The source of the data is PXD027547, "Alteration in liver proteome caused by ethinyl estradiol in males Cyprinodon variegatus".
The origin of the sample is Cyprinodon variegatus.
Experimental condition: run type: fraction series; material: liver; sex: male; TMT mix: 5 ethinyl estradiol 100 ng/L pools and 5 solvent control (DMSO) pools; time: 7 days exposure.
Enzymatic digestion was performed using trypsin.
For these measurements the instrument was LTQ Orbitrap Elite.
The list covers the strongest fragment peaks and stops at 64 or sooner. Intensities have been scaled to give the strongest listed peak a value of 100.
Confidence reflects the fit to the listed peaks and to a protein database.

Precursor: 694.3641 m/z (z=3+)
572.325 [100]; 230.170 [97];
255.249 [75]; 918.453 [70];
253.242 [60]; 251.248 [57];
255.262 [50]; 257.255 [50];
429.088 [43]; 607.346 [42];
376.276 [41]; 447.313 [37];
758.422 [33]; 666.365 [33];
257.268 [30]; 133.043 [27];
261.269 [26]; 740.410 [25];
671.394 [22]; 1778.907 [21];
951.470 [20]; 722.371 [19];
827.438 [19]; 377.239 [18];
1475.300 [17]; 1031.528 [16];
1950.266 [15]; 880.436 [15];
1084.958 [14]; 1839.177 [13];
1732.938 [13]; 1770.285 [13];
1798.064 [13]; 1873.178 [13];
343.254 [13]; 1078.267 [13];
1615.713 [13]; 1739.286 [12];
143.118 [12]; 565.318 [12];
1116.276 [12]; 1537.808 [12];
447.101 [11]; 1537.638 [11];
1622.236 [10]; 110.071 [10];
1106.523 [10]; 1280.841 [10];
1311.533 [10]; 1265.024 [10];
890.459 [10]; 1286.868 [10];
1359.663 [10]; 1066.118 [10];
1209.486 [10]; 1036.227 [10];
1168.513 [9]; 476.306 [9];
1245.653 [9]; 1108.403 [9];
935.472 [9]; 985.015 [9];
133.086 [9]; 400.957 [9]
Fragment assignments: 572.325: b4, 230.170: tag ion, 918.453: b7, 607.346: y3, 376.276: y1, 447.313: y2, 758.422: b6, 133.043: Imm-C(cam), 740.410: b6-H2O, 671.394: b5, 951.470: y7, 722.371: y4, 1031.528: b8, 880.436: y6, 343.254: b1, 890.459: a7
Best hit: (tmt)-LGGDVSC(cam)LVAGTN(deam)C(cam)AK(tmt)
Match confidence: 0.99
Modified residues: a TMT 6/10/11-plex tag on the N-terminus, carbamidomethylation on C7, deamidation on N13, carbamidomethylation on C14 and a TMT 6/10/11-plex tag on K16
Monoisotopic mass: 2080.0699 Da
Mass error: +0.3 ppm
Matched intensity: 40%
Bond coverage: 12 of 15
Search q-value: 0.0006
Source protein: Electron transfer flavoprotein subunit alpha (A0A3Q2D5N0)
Protein positions: 89-104
Precursor neutral mass: 2080.070 Da
Residues whose order the peaks leave open: G2-D4, G11-T12